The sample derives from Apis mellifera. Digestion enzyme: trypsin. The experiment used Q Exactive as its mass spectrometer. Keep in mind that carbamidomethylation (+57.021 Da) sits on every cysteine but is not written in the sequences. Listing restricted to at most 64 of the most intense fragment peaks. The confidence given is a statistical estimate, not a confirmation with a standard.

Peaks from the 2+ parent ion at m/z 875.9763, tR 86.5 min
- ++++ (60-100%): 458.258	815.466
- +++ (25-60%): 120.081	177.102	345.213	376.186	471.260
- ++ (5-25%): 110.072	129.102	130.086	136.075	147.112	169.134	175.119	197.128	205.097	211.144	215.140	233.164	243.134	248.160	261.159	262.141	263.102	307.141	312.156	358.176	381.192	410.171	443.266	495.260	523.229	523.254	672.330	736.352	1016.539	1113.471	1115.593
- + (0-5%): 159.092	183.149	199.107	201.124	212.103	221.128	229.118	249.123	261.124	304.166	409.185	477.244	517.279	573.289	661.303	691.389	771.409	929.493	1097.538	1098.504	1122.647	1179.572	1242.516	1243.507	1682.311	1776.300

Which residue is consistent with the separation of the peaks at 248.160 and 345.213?
They sit 97.053 apart, and that matches proline (P) (residue mass 97.053).

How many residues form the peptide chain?
Residues: 15.

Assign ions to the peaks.
147.112 y1
248.160 y2
345.213 y3
815.466 y7
1016.539 y9
261.159 b2
376.186 b3
523.254 b4
129.102 y1-H2O
130.086 y1-NH3
358.176 b3-H2O
233.164 a2
495.260 a4
183.149 internal IP-CO
199.107 internal PT
211.144 internal IP
212.103 internal NP
261.124 internal PY
263.102 internal FD
410.171 internal FDF
471.260 internal PPYI
120.081 imm F
136.075 imm Y

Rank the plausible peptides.
1) IFDFIVSNPPYIPTK - 99%
Probably co-isolated: GFGFVEFDDYDPVDK/2 at m/z 875.39, with b2 205.097, y2 262.141, b4 409.185, y4 458.258, y5 573.289, y6 736.352, y9 1113.471, y10 1242.516